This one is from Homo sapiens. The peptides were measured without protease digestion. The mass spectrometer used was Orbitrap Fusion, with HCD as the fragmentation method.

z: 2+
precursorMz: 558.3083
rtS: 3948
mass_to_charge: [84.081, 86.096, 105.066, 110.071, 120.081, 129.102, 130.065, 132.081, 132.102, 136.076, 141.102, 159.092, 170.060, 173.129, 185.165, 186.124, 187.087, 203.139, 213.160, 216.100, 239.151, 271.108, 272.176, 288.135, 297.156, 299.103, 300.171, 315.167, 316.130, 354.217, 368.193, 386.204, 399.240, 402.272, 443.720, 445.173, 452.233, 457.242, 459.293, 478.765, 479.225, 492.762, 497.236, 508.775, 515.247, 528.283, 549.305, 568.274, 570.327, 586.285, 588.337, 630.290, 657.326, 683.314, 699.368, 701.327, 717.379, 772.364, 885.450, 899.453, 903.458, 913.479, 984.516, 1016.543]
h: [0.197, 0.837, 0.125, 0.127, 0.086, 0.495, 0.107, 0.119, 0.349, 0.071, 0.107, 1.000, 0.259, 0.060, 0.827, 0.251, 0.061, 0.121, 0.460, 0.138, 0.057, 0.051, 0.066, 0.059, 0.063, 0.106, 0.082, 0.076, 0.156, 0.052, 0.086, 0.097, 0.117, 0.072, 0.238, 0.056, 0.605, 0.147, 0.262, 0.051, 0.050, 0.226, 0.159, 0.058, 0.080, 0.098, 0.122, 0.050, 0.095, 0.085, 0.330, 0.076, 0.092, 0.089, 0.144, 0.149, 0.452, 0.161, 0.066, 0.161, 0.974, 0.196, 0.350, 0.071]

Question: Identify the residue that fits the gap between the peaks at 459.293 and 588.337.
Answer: Difference 129.044, in line with glutamate (E) (residue mass 129.043).

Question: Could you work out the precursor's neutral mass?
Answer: The value is 1114.602 Da, the product of (m/z − 1.00728) and 2.

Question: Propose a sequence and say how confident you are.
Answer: VLWEEGKAAL [high, 99%]

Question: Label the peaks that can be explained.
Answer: 84.081: imm K-NH3; 86.096: imm L/I; 132.102: y1+; 159.092: imm W; 185.165: a2+; 186.124: internal GK; 203.139: y2+; 213.160: b2+; 272.176: internal LW-CO; 288.135: internal WE-CO; 297.156: internal EGK-H2O; 300.171: internal LW; 315.167: internal EGK; 316.130: internal WE; 386.204: internal EGKA; 399.240: b3+; 402.272: y4+; 443.720: y8-NH3++; 445.173: internal WEE; 452.233: y8++; 457.242: b8++; 459.293: y5+; 492.762: b9++; 508.775: y9++; 528.283: b4+; 549.305: parent-H2O++; 570.327: y6-H2O+; 588.337: y6+; 657.326: b5+; 699.368: y7-H2O+; 717.379: y7+; 885.450: y8-H2O+; 903.458: y8+; 913.479: b8+; 984.516: b9+; 1016.543: y9+

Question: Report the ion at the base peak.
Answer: m/z 159.092 is assigned as imm W, that is, the immonium ion of tryptophan.